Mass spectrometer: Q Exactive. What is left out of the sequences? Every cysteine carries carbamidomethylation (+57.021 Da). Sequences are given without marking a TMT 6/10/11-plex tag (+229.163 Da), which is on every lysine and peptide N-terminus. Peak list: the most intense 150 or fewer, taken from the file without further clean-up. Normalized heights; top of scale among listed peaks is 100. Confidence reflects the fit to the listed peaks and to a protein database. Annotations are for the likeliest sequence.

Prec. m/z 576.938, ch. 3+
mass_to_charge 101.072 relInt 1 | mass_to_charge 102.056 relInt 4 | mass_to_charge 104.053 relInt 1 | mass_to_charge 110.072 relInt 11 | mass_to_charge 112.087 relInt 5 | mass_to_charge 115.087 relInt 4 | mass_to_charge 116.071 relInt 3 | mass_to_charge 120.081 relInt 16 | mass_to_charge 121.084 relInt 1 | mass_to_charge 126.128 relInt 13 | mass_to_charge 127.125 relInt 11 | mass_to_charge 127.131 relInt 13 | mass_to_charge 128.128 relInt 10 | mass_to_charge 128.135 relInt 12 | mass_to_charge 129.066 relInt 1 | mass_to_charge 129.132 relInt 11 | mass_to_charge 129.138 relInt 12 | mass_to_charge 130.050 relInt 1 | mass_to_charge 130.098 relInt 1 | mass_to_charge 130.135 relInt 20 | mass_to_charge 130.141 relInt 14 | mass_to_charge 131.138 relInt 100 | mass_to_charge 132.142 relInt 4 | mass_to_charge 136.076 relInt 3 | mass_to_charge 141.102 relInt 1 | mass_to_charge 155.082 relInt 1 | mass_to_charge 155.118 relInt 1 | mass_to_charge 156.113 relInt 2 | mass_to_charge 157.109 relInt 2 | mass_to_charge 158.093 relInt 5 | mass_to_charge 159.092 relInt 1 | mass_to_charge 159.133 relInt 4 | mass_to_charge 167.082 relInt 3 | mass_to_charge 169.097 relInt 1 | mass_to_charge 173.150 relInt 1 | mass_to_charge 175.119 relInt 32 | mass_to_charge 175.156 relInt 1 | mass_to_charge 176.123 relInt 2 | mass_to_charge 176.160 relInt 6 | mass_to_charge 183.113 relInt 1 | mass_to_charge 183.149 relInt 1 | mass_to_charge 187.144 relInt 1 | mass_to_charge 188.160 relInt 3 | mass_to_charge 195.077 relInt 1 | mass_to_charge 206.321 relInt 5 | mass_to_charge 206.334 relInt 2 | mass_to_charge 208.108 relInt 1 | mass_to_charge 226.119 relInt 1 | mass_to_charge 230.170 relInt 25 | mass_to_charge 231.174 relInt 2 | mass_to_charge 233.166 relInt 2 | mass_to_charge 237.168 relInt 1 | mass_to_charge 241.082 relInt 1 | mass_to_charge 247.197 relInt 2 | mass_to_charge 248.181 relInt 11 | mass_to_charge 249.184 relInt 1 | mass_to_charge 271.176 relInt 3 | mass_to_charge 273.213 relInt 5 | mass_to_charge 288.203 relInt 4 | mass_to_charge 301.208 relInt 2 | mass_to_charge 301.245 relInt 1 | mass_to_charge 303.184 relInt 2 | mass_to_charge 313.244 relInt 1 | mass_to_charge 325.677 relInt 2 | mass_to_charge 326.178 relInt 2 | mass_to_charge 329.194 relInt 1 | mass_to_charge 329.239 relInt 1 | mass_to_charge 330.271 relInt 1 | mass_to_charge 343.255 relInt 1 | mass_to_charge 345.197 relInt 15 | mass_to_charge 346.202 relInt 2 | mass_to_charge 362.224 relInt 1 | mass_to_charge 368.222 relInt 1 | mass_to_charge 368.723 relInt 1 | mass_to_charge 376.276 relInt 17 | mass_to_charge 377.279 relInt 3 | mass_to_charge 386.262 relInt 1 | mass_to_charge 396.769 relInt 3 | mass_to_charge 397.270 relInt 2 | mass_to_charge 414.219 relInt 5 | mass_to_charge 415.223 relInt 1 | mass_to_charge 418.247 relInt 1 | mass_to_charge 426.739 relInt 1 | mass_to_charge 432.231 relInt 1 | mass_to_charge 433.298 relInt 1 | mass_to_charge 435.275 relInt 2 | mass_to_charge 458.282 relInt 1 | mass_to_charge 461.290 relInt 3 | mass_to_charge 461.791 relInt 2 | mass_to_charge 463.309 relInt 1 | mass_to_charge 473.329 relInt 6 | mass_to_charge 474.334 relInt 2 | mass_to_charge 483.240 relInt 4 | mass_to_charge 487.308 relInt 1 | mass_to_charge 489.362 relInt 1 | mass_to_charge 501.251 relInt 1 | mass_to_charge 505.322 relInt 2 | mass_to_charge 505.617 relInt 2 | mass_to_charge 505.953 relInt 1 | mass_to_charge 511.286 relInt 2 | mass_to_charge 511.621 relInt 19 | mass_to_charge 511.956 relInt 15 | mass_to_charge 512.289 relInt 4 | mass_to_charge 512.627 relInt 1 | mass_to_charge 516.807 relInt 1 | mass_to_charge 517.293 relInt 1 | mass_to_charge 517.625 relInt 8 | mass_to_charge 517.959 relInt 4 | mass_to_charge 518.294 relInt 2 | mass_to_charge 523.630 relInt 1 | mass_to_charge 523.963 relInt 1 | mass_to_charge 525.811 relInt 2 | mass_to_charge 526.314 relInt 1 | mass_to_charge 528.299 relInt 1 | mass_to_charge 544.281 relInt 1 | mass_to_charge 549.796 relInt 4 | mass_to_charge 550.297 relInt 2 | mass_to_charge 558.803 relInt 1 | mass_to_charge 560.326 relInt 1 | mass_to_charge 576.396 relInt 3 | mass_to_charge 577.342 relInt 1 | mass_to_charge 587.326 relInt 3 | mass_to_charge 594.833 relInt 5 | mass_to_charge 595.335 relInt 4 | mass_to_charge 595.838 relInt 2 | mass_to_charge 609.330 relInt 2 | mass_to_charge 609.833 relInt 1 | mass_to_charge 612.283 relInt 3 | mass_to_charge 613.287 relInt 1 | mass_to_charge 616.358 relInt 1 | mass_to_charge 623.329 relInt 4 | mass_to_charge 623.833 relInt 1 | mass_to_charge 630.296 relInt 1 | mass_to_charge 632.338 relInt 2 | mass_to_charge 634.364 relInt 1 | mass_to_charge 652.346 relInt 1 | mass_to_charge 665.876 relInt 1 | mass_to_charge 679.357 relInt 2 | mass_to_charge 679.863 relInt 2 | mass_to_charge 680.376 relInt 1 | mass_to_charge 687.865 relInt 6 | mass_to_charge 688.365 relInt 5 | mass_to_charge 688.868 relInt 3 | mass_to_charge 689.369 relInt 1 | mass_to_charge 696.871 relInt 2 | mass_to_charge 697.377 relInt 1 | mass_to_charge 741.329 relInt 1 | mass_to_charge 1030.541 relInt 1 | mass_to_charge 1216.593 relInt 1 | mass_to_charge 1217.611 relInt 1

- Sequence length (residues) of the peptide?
  Residue count: 9.

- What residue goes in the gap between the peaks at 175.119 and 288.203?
  Subtraction gives 113.084, which matches the residue mass of leucine or isoleucine (L/I) (113.084).

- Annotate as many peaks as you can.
  175.12 y1 +R, 288.20 y2 +L, 435.28 y3 +F, 396.77 y4 2+ +K, 461.29 y5 2+ +E, 525.81 y6 2+ +E, 345.20 b1 +D, 157.11 y1-H2O, 158.09 y1-NH3, 271.18 y2-NH3, 418.25 y3-NH3, 516.81 y6-H2O 2+, 517.29 y6-NH3 2+, 560.33 y7-H3PO4 2+, 414.22 b2-H3PO4, 544.28 p-H3PO4 3+, 616.36 internal-EEK, 102.06 Imm-E, 112.09 Imm-R-NH3, 120.08 Imm-F, 230.17 intact tag, 126.13 tag reporter, 127.13 tag reporter, 127.13 tag reporter, 128.13 tag reporter, 128.14 tag reporter, 129.13 tag reporter, 129.14 tag reporter, 130.14 tag reporter, 130.14 tag reporter, 131.14 tag reporter, 121.08 Imm-F M+1, 132.14 tag reporter M+1, 176.12 y1 M+1, 231.17 intact tag M+1, 346.20 b1 M+1, 397.27 y4 2+ M+1, 415.22 b2-H3PO4 M+1, 461.79 y5 2+ M+1, 526.31 y6 2+ M+1

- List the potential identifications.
  DS[Phospho]S[Phospho]EEKFLR - 0.99

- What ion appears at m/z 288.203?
  At m/z 288.203: y2, corresponding to the last 2 residues (LR), charge 1+.

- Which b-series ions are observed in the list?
  b1.